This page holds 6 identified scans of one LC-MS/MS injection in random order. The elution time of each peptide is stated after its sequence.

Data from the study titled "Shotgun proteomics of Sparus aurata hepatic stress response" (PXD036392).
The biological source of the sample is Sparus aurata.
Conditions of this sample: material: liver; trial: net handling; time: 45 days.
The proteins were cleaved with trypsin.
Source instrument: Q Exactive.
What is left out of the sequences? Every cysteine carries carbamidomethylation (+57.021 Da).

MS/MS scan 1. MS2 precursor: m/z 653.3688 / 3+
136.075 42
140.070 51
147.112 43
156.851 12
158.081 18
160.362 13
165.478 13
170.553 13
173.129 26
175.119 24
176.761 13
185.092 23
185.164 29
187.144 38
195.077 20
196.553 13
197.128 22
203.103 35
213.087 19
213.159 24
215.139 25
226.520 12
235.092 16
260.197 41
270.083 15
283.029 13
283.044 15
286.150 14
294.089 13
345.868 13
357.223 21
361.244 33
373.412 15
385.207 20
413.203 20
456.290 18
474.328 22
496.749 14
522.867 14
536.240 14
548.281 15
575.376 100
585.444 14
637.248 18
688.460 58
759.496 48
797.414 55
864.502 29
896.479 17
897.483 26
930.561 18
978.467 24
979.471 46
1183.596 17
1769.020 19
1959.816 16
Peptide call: ETSLVREVNGNALTLTLK (0.99)
Assigned peaks:
  147.112 y1
  185.164 internal-LV-28
  187.144 internal-LT-28
  197.128 internal-LT-18
  203.103 a2
  213.087 b2-18
  213.159 internal-LV
  215.139 internal-LT
  260.197 y2
  286.150 internal-RE
  361.244 y3
  413.203 b4-18
  456.290 internal-SLVR
  474.328 y4
  575.376 y5
  688.460 y6
  759.496 y7
  797.414 b7-18
  864.502 y16^2+
  896.479 b8-18
  930.561 y9
Eluted at 95.7 min

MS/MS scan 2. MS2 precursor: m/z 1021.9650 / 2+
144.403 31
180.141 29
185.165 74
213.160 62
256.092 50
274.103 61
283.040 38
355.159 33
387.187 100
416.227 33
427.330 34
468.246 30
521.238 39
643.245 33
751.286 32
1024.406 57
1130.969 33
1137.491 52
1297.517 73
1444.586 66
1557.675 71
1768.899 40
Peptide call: IVDSALFCLCLDDENMK (0.99)
Assigned peaks:
  185.165 a2
  213.160 b2
  256.092 internal-DSA-18
  274.103 internal-DSA
  387.187 internal-DSAL
  468.246 b5-18
  521.238 y4
  751.286 y6
  1024.406 y8
  1137.491 y9
  1297.517 y10
  1444.586 y11
  1557.675 y12
Eluted at 132.6 min

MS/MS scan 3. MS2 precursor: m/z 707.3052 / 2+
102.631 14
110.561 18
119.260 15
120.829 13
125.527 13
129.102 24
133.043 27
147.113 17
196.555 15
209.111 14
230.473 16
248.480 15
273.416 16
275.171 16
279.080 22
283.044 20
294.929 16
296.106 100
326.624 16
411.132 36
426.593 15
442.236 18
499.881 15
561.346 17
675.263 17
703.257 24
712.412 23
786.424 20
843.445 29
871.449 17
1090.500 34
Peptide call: CYSCGGFGHIQK (0.99)
Assigned peaks:
  129.102 y1-18
  133.043 a1
  147.113 y1
  275.171 y2
  296.106 a2
  411.132 b3
  786.424 y7
  843.445 y8
  1090.500 y10
Eluted at 31.3 min

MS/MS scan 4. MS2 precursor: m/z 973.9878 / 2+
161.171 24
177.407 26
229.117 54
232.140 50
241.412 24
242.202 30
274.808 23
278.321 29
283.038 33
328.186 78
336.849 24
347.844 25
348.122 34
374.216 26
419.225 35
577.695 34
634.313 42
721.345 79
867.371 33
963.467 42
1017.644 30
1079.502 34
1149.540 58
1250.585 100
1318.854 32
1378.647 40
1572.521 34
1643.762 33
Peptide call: LDVLQQTADEISSQTGNK (0.99)
Assigned peaks:
  229.117 b2
  328.186 b3
  419.225 y4
  634.313 y6
  721.345 y7
  963.467 y9
  1149.540 y11
  1250.585 y12
  1378.647 y13
Eluted at 107.7 min

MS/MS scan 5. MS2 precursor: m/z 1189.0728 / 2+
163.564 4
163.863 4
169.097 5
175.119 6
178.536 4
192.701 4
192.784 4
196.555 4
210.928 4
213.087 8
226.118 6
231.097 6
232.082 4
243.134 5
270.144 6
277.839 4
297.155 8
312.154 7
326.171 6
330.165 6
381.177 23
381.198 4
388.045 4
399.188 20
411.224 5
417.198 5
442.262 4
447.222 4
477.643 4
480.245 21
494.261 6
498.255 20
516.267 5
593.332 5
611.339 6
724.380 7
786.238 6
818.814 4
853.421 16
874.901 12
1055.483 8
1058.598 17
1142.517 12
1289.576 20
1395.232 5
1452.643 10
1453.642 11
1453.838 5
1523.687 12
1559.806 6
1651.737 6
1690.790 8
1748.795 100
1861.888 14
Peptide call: ETVSVLPGAAYFSSDESFAMIR (0.99)
Assigned peaks:
  175.119 y1
  213.087 b2-18
  226.118 internal-PGA
  231.097 b2
  297.155 internal-PGAA
  312.154 b3-18
  330.165 b3
  399.188 b4-18
  417.198 b4
  498.255 b5-18
  516.267 b5
  611.339 b6-18
  724.380 y6
  853.421 y7
  874.901 y16^2+
  1055.483 y9
  1142.517 y10
  1289.576 y11
  1452.643 y12
  1453.642 y12 isotope
  1523.687 y13
  1651.737 y15
  1748.795 y16
  1861.888 y17
Eluted at 143.4 min

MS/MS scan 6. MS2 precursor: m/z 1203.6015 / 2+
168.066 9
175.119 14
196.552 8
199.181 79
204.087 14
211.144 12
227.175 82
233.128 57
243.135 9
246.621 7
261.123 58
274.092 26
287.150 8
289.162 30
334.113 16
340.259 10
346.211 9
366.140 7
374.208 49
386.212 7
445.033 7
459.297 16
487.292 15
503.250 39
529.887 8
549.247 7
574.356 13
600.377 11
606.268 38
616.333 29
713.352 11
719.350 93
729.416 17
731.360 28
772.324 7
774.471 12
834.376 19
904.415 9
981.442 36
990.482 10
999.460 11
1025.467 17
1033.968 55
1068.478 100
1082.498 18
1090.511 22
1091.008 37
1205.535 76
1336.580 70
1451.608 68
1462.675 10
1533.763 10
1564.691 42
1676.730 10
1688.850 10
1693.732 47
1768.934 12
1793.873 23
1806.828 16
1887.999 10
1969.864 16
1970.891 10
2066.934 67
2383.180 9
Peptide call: LILPYLELDMHSFDLGMENR (0.90)
Assigned peaks:
  175.119 y1
  199.181 a2
  211.144 internal-LP
  227.175 b2
  233.128 internal-PY-28
  243.135 internal-LE
  261.123 internal-PY
  289.162 y2
  340.259 b3
  374.208 internal-LPY
  487.292 internal-ILPY
  503.250 internal-PYLE
  549.247 y4
  600.377 b5
  606.268 y5
  616.333 internal-PYLEL
  719.350 y6
  731.360 internal-PYLELD
  834.376 y7
  981.442 y8
  1025.467 y17-17^2+
  1033.968 y17^2+
  1068.478 y9
  1090.511 y18^2+
  1091.008 y18^2+ isotope
  1205.535 y10
  1336.580 y11
  1451.608 y12
  1564.691 y13
  1693.732 y14
  1806.828 y15
  1969.864 y16
  2066.934 y17
Eluted at 145.4 min